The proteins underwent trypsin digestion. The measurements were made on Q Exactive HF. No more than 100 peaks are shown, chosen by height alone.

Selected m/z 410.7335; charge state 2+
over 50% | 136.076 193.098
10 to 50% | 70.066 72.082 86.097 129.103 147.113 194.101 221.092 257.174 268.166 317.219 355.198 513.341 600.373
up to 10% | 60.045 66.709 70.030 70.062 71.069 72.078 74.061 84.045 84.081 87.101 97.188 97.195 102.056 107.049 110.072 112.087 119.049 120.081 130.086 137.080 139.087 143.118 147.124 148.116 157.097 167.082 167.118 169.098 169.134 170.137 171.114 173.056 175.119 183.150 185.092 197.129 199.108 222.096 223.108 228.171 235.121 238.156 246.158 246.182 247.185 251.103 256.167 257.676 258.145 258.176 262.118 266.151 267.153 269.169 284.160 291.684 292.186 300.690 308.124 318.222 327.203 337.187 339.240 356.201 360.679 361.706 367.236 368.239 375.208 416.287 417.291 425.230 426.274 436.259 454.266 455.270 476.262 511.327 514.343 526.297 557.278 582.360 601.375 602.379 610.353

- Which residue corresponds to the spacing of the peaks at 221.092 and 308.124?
  Taking the difference yields 87.032, in agreement with serine (S), residue mass 87.032.

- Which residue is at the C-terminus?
  Lysine (K)

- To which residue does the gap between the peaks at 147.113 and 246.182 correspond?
  That is a gap of 99.069, so it matches valine (V) (residue mass 99.068).

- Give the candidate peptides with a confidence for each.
  GYSPVAVK [high, 99%]

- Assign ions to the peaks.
  60.045 immonium S | 70.066 immonium P | 71.069 immonium P iso1 | 72.082 immonium V | 84.081 immonium K-NH3 | 129.103 y1-H2O | 130.086 y1-NH3 | 136.076 immonium Y | 137.080 immonium Y iso1 | 143.118 int(VA-CO) | 147.113 y1 | 148.116 y1 iso1 | 157.097 int(SP-CO) | 167.082 int(SP-H2O) | 169.134 int(PV-CO) | 170.137 int(PV-CO) iso1 | 171.114 int(VA) | 185.092 int(SP) | 193.098 a2 | 194.101 a2 iso1 | 197.129 int(PV) | 221.092 b2 | 222.096 b2 iso1 | 223.108 int(YS-CO) | 228.171 y2-H2O | 246.182 y2 | 247.185 y2 iso1 | 251.103 int(YS) | 257.174 y5++ | 257.676 y5++ iso1 | 258.176 y5++ iso2 | 266.151 int(SPV-H2O) | 267.153 int(SPV-H2O) iso1 | 268.166 int(PVA) | 269.169 int(PVA) iso1 | 284.160 int(SPV) | 291.684 y6-H2O++ | 292.186 y6-H2O++ iso1 | 300.690 y6++ | 308.124 b3 | 317.219 y3 | 318.222 y3 iso1 | 355.198 int(SPVA) | 356.201 int(SPVA) iso1 | 367.236 int(PVAV) | 368.239 int(PVAV) iso1 | 416.287 y4 | 417.291 y4 iso1 | 513.341 y5 | 514.343 y5 iso1 | 557.278 b6-H2O | 582.360 y6-H2O | 600.373 y6 | 601.375 y6 iso1 | 602.379 y6 iso2